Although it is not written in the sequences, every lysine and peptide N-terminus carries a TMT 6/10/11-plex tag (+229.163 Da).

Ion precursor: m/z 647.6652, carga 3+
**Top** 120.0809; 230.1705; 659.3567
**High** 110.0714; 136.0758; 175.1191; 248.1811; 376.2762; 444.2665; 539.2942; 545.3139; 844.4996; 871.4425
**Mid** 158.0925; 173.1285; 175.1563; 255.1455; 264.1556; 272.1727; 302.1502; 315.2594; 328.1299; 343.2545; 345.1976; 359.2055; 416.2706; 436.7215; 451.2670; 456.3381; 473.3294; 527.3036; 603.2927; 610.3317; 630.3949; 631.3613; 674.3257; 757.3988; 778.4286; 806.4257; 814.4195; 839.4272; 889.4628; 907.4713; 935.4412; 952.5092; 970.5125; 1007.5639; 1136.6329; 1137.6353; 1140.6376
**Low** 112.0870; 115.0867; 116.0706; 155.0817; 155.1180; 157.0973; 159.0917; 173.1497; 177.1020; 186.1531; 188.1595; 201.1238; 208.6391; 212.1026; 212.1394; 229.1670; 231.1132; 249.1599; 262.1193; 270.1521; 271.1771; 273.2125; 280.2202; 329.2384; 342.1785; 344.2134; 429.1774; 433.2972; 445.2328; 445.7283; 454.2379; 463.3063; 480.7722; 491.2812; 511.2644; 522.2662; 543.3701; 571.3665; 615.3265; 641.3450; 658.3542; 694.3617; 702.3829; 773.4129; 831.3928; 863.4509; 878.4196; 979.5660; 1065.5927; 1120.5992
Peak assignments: y1+ +R (175.12); y2+ +P (272.17); y3+ +S (359.21); y5+ +PM[+15.9949] (603.29); y5++ (302.15); y6+ +A (674.33); y8+ +GF (878.42); y9+ +G (935.44); b1+ +D (345.20); b2+ +V (444.27); b3+ +T (545.31); b4+ +N (659.36); b5+ +F (806.43); b6+ +T (907.47); y1-NH3+ (158.09); y2-NH3+ (255.15); y3-NH3+ (342.18); y5-CH4SO+ (539.29); y5-CH4SO++ (270.15); y6-CH4SO+ (610.33); y7-CH4SO+ (757.40); y8-CH4SO+ (814.42); y9-CH4SO+ (871.44); y10-CH4SO+ (970.51); b3-H2O+ (527.30); b4-H2O+ (641.35); b6-H2O+ (889.46); a2+ (416.27); a4+ (631.36); a5+ (778.43); int(GGF) (262.12); int(PM[+15.9949]SP) (429.18); imm R-NH3 (112.09); imm F (120.08); intact tag (230.17)
Hits:
1) DVTNFTVGGFAPM[+15.9949]SPR (firm)
Modified residues: oxidation on M13; Formula: C83[13C]4H134N21[15N]O26S; Mass error: +3.7 ppm; Matched intensity: 58%; Backbone bonds with an ion: 13 of 15; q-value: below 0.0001; Protein match: Transcription elongation factor SPT5 (SUPT5H, O00267); Taxon: Homo sapiens; Measured neutral mass: 1939.974 Da
Probable co-eluting peptide: LISSVDYLR, charge 2, m/z 647.88; its peaks: y3+ (451.27); b2+ (456.34); b3+ (543.37); y7+ (839.43); b6+ (844.50); y8+ (952.51); b7+ (1007.56)

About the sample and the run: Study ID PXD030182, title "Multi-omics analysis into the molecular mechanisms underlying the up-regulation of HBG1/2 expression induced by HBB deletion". This one is from Homo sapiens. FASP trypsin digestion, 6-plex TMT labelling, HPLC peptide fractionation, TiO2 phosphopeptide enrichment; nano-LC (EASY-nLC 1000) C18 gradient with formic acid/acetonitrile, Orbitrap Exploris 480, DDA top-15 HCD. Sample details: strain: HUDEP2; material: cells; mixed conditions: wild type and HBB knockout. The protease used was trypsin. Note that fragmentation was by HCD.